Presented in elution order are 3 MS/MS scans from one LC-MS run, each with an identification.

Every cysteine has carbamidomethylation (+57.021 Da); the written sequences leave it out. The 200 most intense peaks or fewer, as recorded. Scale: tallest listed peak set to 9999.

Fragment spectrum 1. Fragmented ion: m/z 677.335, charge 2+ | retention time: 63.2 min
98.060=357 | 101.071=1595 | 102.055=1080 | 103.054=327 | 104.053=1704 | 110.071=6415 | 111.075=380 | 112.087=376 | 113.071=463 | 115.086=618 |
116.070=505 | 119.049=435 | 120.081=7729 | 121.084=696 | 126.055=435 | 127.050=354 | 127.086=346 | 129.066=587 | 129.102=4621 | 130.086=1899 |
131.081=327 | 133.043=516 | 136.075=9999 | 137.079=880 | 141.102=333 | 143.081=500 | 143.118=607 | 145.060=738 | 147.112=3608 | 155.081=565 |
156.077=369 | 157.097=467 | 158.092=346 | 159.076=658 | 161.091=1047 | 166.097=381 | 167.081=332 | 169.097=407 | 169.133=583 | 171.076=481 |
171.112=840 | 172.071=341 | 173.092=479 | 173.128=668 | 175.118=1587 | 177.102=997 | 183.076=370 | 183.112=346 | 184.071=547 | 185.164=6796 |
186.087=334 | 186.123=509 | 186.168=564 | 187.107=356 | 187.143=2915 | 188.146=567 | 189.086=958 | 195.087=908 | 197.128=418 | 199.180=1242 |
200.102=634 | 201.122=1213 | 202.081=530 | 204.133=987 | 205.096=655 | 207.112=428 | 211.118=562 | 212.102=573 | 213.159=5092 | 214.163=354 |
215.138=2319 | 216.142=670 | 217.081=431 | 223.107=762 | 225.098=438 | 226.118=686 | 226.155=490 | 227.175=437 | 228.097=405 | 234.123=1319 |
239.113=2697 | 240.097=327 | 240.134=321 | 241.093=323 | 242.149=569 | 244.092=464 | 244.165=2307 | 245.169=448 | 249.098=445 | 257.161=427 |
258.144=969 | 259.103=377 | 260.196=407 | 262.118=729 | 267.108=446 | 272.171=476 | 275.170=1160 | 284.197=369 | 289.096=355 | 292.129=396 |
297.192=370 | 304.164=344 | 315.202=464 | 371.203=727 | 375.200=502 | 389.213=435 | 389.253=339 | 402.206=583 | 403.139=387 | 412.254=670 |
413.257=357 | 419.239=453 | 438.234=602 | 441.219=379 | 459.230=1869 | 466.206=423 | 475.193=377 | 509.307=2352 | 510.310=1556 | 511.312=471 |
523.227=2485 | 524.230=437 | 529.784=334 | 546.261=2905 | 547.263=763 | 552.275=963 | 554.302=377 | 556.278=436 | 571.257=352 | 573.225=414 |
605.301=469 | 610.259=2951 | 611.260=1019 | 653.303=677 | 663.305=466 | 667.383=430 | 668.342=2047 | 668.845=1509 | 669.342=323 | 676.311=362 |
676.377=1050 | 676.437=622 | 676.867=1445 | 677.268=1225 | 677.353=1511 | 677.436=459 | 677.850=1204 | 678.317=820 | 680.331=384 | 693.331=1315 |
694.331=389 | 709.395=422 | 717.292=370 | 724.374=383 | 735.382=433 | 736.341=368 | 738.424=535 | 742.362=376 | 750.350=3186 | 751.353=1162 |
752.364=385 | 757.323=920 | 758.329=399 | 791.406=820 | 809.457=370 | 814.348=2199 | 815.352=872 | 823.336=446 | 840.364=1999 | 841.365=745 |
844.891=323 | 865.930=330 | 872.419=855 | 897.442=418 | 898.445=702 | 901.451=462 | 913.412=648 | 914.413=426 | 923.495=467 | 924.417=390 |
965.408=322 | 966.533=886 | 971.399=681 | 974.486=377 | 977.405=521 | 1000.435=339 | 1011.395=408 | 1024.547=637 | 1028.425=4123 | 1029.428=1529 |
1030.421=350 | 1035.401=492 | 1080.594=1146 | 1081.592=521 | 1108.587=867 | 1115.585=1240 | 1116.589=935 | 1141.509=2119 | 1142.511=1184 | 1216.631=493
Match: VLLGMCQNYQK
Match probability: 99%
Monoisotopic mass: 1352.6581 Da
Matched intensity: 29%
Annotation: 136.075 is imm. Y, 185.164 is a2, 213.159 is b2, 129.102 is y1-H2O, 1028.425 is y8, 147.112 is y1, 1141.509 is y9, 840.364 is y6, 130.086 is y1-NH3, 104.053 is imm. M, 101.071 is imm. Q, 1029.428 is y8 13C, 1142.511 is y9 13C, 275.170 is y2, 258.144 is y2-NH3, 552.275 is y4, 137.079 is imm. Y 13C, 841.365 is y6 13C, 971.399 is y7, 438.234 is y3, 186.168 is a2 13C, 133.043 is imm. C(cam), 663.305 is y5-NH3, 823.336 is y6-NH3, 257.161 is y2-H2O, 1011.395 is y8-NH3, 403.139 is int(CQN), 680.331 is y5, 284.197 is int(LLG), 214.163 is b2 13C, 571.257 is y9++

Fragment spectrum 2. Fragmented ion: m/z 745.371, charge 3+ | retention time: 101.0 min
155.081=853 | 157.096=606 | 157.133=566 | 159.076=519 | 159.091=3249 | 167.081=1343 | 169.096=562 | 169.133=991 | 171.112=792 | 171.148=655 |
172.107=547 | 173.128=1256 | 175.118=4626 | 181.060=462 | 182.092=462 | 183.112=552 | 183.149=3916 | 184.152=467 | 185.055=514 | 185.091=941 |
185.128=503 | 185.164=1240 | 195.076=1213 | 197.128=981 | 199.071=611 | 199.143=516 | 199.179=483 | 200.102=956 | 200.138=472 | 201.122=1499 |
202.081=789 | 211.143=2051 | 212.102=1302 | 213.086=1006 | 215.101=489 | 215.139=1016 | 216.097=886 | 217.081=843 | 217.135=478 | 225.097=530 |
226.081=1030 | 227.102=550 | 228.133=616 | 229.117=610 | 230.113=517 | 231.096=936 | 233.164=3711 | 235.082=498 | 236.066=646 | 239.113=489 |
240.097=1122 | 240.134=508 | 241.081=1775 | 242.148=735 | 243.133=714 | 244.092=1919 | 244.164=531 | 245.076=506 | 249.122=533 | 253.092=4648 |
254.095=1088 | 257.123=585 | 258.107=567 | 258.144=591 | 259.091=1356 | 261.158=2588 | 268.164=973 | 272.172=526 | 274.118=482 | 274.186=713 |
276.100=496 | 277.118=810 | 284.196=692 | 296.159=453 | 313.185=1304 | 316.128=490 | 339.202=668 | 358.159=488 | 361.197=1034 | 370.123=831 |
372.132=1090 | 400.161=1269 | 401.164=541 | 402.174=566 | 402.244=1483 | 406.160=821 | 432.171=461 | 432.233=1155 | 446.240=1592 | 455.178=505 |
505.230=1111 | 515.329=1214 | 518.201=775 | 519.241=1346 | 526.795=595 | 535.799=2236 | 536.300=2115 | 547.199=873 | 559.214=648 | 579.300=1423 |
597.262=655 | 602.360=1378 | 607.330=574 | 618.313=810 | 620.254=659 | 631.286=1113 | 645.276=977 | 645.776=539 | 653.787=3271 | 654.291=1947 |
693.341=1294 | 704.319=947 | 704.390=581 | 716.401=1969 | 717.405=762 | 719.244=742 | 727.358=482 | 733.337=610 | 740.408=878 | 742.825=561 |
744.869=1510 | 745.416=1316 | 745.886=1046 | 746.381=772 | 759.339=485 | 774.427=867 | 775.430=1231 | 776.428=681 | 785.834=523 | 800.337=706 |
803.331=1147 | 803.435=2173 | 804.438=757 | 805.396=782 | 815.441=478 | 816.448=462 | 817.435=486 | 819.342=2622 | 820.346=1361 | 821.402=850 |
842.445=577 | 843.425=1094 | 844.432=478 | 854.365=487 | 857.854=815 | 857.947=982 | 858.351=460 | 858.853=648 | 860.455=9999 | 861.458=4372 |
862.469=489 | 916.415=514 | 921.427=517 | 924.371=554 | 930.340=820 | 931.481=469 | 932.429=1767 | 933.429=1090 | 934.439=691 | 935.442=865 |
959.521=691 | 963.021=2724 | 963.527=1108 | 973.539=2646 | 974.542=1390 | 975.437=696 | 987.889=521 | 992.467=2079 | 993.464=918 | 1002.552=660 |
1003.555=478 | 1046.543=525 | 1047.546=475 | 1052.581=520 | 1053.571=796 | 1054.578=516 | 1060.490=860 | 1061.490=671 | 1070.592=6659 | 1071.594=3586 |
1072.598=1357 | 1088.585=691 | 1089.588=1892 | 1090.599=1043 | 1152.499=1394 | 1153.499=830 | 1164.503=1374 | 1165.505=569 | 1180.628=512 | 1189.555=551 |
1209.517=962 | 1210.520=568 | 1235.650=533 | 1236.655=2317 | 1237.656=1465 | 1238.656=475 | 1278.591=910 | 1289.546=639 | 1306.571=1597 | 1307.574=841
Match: IFEEVDSTNEPLGSNSIQVR
Match probability: 99%
Monoisotopic mass: 2233.0863 Da
Matched intensity: 32%
Annotation: 860.455 is y8, 1070.592 is y10, 175.118 is y1, 861.458 is y8 13C, 233.164 is a2, 1071.594 is y10 13C, 973.539 is y9, 261.158 is b2, 535.799 is y10++, 803.435 is y7, 536.300 is y10++ 13C, 716.401 is y6, 402.244 is y3, 974.542 is y9 13C, 602.360 is y5, 1164.503 is b10, 1072.598 is y10 13C2, 519.241 is b4, 515.329 is y4, 505.230 is int(FEEV), 843.425 is y8-NH3, 268.164 is int(PLG), 406.160 is int(FEE), 618.313 is b5, 1053.571 is y10-NH3, 717.405 is y6 13C, 804.438 is y7 13C, 274.186 is y2, 733.337 is b6, 526.795 is y10-H2O++, 258.144 is int(LGS), 842.445 is y8-H2O, 1165.505 is b10 13C, 1052.581 is y10-H2O, 1054.578 is y10-NH3 13C, 240.134 is int(LGS-H2O), 862.469 is y8 13C2, 358.159 is int(EEV), 844.432 is y8-NH3 13C, 432.171 is int(STNE)
Probably mixed in: DHFSNLAVNAIMR/2 at m/z 744.37, with 253.092 is b2, 400.161 is b3, 774.427 is y7, 1088.585 is y10, 1235.650 is y11

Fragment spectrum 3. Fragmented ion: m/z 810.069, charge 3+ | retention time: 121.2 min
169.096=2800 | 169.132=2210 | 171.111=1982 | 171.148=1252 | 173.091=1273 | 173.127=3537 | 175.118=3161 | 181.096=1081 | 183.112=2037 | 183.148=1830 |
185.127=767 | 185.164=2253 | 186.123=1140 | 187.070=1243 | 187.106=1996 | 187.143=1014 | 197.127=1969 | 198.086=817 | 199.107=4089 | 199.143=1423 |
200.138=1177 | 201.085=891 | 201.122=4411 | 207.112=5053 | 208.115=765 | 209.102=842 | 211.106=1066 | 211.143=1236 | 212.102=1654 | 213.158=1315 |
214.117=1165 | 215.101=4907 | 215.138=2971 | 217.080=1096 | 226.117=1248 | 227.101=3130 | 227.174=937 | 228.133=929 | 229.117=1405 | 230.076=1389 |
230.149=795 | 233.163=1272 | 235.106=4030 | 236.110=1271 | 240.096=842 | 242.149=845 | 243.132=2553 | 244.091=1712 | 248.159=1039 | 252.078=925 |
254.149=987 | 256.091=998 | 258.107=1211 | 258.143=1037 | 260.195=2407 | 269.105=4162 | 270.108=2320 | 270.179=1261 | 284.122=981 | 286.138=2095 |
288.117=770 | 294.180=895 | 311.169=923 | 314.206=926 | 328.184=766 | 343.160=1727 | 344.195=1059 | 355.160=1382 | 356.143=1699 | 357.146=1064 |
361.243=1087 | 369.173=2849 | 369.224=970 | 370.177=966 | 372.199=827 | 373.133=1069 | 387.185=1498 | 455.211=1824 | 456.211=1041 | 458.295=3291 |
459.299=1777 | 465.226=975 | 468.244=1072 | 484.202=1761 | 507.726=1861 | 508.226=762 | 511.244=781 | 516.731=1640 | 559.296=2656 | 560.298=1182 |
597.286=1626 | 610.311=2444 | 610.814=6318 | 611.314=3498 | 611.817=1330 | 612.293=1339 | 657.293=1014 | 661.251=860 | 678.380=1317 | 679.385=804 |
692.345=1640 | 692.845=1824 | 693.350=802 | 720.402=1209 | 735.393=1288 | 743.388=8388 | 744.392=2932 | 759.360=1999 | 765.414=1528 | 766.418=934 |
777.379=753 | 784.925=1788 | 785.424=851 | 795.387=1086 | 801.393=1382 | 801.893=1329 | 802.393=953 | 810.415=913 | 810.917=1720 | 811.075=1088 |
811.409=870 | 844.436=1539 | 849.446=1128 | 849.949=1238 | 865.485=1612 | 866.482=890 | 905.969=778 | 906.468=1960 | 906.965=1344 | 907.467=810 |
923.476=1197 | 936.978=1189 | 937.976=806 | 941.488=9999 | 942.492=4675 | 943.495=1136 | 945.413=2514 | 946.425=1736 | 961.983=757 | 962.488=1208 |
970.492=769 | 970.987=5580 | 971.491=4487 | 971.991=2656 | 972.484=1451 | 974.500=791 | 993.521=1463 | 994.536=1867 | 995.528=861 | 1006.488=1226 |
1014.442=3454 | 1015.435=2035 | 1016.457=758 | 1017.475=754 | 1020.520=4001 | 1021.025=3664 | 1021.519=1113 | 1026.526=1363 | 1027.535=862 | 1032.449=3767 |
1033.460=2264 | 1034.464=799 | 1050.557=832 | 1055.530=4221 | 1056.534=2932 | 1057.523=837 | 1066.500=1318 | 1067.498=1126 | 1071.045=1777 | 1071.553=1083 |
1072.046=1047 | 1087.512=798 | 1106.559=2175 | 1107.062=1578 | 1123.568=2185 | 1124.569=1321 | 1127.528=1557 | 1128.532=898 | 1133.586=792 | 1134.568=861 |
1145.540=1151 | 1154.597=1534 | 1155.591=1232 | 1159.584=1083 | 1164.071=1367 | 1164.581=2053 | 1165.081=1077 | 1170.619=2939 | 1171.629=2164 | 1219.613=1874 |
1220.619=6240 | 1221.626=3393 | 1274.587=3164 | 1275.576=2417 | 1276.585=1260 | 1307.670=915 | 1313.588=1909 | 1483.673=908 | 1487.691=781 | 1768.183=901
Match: MHPVFFGESIEVNPTPEQEIK
Match probability: 99%
Monoisotopic mass: 2427.1780 Da
Matched intensity: 23%
Annotation: 941.488 is y8, 743.388 is y6, 942.492 is y8 13C, 1055.530 is y9, 269.105 is b2, 1032.449 is b9, 1014.442 is b9-H2O, 1274.587 is b11, 744.392 is y6 13C, 1056.534 is y9 13C, 260.195 is y2, 1033.460 is b9 13C, 759.360 is b6, 507.726 is b9-H2O++, 484.202 is int(PEQE), 343.160 is int(EVN), 516.731 is b9++, 597.286 is int(PEQEI), 1127.528 is b10-H2O, 844.436 is y7, 1154.597 is y10, 355.160 is int(PEQ), 612.293 is b5, 1155.591 is y10 13C, 923.476 is y8-H2O, 1145.540 is b10, 943.495 is y8 13C2, 344.195 is int(PVF), 465.226 is b4, 311.169 is int(VNP), 1128.532 is b10-H2O 13C, 372.199 is y6++, 1034.464 is b9 13C2, 1487.691 is b13, 508.226 is b9-H2O++ 13C
Probably mixed in: VDATVENEVASRFEVTGYPTLK/3 at m/z 809.08, with 215.101 is b2, 286.138 is b3, 361.243 is y3, 387.185 is b4, 458.295 is y4, 678.380 is y6

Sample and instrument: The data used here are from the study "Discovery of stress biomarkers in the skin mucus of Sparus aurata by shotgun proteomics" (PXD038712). The sample was sourced from Sparus aurata. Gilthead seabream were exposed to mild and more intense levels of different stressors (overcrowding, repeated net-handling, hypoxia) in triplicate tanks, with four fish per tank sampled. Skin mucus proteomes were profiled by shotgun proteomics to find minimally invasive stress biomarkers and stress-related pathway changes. Sample conditions: material: skin mucus; treatment: hypoxia. Digestion was done with trypsin. Data were collected on Q Exactive.